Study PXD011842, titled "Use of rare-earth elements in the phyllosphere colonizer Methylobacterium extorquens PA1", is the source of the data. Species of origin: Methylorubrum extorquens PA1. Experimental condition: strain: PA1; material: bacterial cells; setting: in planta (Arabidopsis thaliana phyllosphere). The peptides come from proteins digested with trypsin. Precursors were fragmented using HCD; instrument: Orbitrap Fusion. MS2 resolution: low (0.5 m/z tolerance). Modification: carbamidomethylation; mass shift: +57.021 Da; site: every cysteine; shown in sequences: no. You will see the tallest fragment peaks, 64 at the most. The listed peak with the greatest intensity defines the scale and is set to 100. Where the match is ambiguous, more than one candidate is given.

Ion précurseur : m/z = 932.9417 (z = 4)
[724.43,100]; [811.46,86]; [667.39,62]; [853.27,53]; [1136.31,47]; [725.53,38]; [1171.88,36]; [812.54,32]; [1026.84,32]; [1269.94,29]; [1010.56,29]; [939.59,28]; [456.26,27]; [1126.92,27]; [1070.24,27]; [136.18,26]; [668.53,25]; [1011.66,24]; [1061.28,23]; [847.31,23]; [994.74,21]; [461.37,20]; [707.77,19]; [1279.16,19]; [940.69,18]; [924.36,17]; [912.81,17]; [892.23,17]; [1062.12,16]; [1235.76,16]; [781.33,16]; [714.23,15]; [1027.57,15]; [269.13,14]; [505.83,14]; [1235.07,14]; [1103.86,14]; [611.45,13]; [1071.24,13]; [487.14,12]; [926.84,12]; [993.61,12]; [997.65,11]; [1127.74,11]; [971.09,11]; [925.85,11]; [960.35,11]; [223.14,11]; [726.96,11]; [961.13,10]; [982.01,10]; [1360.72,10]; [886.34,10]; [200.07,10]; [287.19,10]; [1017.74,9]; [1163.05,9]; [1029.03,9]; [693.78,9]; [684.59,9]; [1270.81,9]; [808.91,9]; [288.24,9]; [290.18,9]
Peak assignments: 724.43 y7+ | 811.46 y8+ | 667.39 y6+ | 725.53 y7+ M+1 | 812.54 y8+ M+1 | 1010.56 y10+ | 939.59 y9+ | 456.26 y4+ | 136.18 Y immonium | 668.53 y6+ M+1 | 1011.66 y10+ M+1 | 940.69 y9+ M+1 | 505.83 y10++ | 1235.07 b21++ | 611.45 b10++ | 288.24 y2+
First choice: FDRVYGQQQVM(ox)AHQMSISM(ox)AQSYAQSGPNPALR
Probability: 55%
Could also be: FDRVYGQQQVM(ox)AHQM(ox)SISMAQSYAQSGPNPALR, 30%; FDRVYGQQQVMAHQM(ox)SISM(ox)AQSYAQSGPNPALR, 15%
Protein match: DUF305 domain-containing protein (BK022_10350, A0A1S1P4X6)
Protein's organism: Methylorubrum extorquens
Measured neutral mass: 3727.738 Da